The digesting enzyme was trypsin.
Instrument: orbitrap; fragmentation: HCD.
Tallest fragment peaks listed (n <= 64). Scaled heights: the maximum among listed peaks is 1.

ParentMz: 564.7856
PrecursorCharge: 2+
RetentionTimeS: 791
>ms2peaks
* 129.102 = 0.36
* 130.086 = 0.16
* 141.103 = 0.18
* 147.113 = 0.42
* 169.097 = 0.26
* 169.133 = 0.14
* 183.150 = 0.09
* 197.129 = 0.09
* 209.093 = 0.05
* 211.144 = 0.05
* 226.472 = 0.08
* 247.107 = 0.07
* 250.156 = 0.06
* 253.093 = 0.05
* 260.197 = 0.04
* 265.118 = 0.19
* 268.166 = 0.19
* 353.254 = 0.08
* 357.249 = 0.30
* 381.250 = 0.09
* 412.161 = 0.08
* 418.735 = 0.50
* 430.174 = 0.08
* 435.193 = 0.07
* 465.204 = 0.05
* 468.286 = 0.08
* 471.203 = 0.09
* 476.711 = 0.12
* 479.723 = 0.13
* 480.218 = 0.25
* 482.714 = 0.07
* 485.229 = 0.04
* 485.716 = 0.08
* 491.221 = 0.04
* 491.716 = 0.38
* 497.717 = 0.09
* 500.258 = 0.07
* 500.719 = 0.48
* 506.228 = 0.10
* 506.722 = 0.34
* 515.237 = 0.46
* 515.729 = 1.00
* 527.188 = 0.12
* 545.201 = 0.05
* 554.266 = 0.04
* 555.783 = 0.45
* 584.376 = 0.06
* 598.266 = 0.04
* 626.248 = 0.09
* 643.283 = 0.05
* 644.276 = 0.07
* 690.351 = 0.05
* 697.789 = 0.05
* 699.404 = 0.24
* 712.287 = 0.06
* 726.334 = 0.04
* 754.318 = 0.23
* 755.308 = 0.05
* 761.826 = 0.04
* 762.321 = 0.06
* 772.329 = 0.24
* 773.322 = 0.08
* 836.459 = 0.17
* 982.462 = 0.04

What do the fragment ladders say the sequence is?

Taking the precursor at m/z 564.7856 with its charge of 2+, we get a neutral mass of 1127.557 Da.

y fragments, read from the C-terminus, starting with one water and one proton (19.018):
y1 147.113: +128.095 = K
y2 260.197: +113.084 = L/I
y3 357.249: +97.052 = P
y5 584.376: +227.127 = a gap that could be A + R, or L/I + N, or Q + V
y6 699.404: +115.028 = D
y7 836.459: +137.055 = H
The last y ion falls 292.10 short of MH+, which corresponds to a gap that could be E + Y

b-ion series, N-terminus onward, starting at 1.007 (a proton):
b? 430.174: +429.167 = a stretch that the mass alone does not identify
b? 545.201: +115.027 = D
b? 644.276: +99.075 = V
b? 772.329: +128.053 = Q
b? 982.462: +210.133 = a gap that could be L/I + P
Step from the final b ion to the whole peptide (MH+ - H2O): 128.09 = K

Sequence with mass gaps: {292.10}HDVQPLK. Leu and Ile weigh the same, so both are written L.

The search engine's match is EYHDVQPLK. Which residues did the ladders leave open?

292.10 Da is EY, whose residues add up to 292.106.
Calculated mass 1127.561 Da; observed 1127.557 Da.

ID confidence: confident, 99%
Identified fragments:
ion	m/z
y7²⁺	418.735
precursor-H2O²⁺	555.783
y1	147.113
y1-H2O	129.102
y3	357.249
internal HDVQ	480.218
y6	699.404
b6	772.329
b6-H2O	754.318
a2	265.118
y7	836.459
y1-NH3	130.086
b4-H2O	527.188
b5-H2O	626.248
b3-H2O	412.161
y4-NH3	468.286
b3	430.174
b7²⁺	435.193
b5	644.276
y5	584.376
b4	545.201
b6-NH3	755.308
y2	260.197
b8	982.462